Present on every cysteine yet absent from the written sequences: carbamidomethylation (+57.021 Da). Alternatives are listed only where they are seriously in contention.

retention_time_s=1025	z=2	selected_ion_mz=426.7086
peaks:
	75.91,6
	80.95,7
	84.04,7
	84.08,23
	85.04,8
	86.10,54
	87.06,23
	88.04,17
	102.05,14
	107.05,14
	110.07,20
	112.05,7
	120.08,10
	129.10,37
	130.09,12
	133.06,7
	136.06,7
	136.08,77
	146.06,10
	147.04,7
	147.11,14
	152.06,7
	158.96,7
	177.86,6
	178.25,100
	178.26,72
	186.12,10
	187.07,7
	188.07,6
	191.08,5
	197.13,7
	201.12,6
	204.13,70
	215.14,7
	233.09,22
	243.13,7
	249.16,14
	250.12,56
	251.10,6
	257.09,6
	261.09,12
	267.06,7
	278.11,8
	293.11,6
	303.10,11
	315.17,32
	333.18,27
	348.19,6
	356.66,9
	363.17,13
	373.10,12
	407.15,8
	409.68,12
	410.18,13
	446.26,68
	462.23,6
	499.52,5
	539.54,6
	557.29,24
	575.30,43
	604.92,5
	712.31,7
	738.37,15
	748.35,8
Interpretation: NYELEGK
Estimated confidence: 99%
Modified residues: none; Formula: C37H57N9O14; Error: +0.2 ppm; Intensity explained: 57%; Cleavages seen: 6 of 6; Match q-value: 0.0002; Protein match: Keratin, type I cytoskeletal 10 (KRT10, P13645); Protein positions: 171-177; Neutral mass: 851.403 Da
Peaks accounted for: 84.04 is imm E-H2O, 84.08 is imm K-NH3, 86.10 is imm L/I, 87.06 is a1, 102.05 is imm E, 129.10 is y1-H2O, 130.09 is y1-NH3, 136.08 is imm Y, 147.11 is y1, 186.12 is y2-H2O, 187.07 is internal-EG, 204.13 is y2, 215.14 is internal-EL-CO, 243.13 is internal-EL, 250.12 is a2, 261.09 is b2-NH3, 278.11 is b2, 293.11 is internal-YE, 315.17 is y3-H2O, 333.18 is y3, 407.15 is b3, 446.26 is y4, 557.29 is y5-H2O, 575.30 is y5, 738.37 is y6

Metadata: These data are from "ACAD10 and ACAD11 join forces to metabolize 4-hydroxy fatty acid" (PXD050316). Biological source: Homo sapiens. The study examines how ACAD10 and ACAD11 metabolize 4-hydroxy fatty acids and how ACAD10 is internally cleaved during maturation. This dataset contains proteomic analysis of HA-tagged ACAD10 pulled down from HepG2 cells, used to map the internal cleavage site of ACAD10 by searching with trypsin or GluC (semi-specific) digestion settings. Conditions of this sample: material: cell lysate affinity pull-down; extract: anti-HA pull-down. Protein digestion was performed with trypsin. Fragmentation by HCD; spectra measured on Orbitrap Fusion Lumos.